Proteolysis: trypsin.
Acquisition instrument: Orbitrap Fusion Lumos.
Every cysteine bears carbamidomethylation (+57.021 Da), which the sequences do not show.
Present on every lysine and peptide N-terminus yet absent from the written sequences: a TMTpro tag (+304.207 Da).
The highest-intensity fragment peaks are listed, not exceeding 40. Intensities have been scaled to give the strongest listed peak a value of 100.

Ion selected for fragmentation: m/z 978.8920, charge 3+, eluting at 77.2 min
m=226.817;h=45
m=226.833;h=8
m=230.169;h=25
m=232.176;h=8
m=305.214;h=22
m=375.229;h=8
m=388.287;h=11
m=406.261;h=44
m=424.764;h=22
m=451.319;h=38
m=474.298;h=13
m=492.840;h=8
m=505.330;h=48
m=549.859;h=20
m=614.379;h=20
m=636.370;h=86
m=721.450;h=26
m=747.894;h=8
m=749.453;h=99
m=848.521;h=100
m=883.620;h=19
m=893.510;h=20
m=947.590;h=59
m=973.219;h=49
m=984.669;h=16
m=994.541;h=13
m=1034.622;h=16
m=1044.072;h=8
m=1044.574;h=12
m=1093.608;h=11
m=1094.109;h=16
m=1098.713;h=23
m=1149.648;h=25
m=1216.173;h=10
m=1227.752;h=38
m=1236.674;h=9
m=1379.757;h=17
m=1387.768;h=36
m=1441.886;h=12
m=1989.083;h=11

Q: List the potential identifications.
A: TVMIVVSDSQETIENTKK
Assignment confidence: 99%
Competing matches: none close

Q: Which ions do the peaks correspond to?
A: 305.214 tag ion; 406.261 b1+; 451.319 y1+; 492.840 y3++; 505.330 b2+; 549.859 y4++; 614.379 y5++; 636.370 b3+; 721.450 y7++; 749.453 b4+; 848.521 b5+; 883.620 y2+; 893.510 y10++; 947.590 b6+; 973.219 parent-NH3+++; 984.669 y3+; 994.541 y12++; 1034.622 b7+; 1044.072 y13++; 1044.574 y13++ isotope; 1093.608 y14++; 1094.109 y14++ isotope; 1098.713 y4+; 1149.648 b8+; 1227.752 y5+; 1236.674 b9+; 1441.886 y7+

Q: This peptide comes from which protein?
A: DNA binding HTH domain-containing protein (Bd1238, Q6MNL0), residues 4 to 21.

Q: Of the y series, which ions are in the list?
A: y1, y2, y3, y4, y5, y7, y10, y12, y13 and y14.

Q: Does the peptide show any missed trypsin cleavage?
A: Cleavage did not occur after K17; the total is 1.

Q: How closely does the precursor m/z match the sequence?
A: By calculation the m/z is 978.8928, which means an error of -0.8 ppm.